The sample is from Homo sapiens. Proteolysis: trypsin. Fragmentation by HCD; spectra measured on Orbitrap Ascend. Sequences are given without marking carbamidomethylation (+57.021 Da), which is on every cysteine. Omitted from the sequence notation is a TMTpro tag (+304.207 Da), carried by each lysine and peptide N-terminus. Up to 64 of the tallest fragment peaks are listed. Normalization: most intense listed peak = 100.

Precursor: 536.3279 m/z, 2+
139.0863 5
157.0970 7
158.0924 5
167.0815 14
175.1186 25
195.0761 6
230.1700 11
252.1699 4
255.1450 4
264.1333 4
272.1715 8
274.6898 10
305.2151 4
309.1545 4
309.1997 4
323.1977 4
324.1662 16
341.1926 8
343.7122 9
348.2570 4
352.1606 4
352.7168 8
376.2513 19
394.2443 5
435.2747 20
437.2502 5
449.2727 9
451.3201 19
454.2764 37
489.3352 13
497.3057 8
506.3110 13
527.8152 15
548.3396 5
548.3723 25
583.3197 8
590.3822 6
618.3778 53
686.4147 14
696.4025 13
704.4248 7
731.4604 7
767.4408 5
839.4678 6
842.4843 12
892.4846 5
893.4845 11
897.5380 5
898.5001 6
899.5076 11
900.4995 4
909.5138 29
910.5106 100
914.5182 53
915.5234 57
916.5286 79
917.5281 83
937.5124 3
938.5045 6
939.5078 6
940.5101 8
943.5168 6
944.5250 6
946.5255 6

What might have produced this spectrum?
ALEIS(-h2o)PR, fairly high, 90%

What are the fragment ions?
618.3778 (b3) | 454.2764 (y4) | 175.1186 (y1) | 376.2513 (b1) | 324.1662 (y3-NH3) | 527.8152 (p-NH3^2+) | 489.3352 (b2) | 696.4025 (y6) | 272.1715 (y2) | 583.3197 (y5) | 341.1926 (y3) | 731.4604 (b4) | 590.3822 (a3) | 437.2502 (y4-NH3) | 158.0924 (y1-NH3) | 897.5380 (b6) | 255.1450 (y2-NH3) | 305.2151 (cleaved tag) | 348.2570 (a1)

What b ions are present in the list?
b1, b2, b3, b4 and b6.

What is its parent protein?
Structure-specific endonuclease subunit SLX4 (SLX4, Q8IY92), residues 1181 to 1187.

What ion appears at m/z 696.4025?
That's y6 at m/z 696.4025, in other words the last 6 residues (LEISPR), charge 1+.

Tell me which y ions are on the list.
y1, y2, y3, y4, y5 and y6.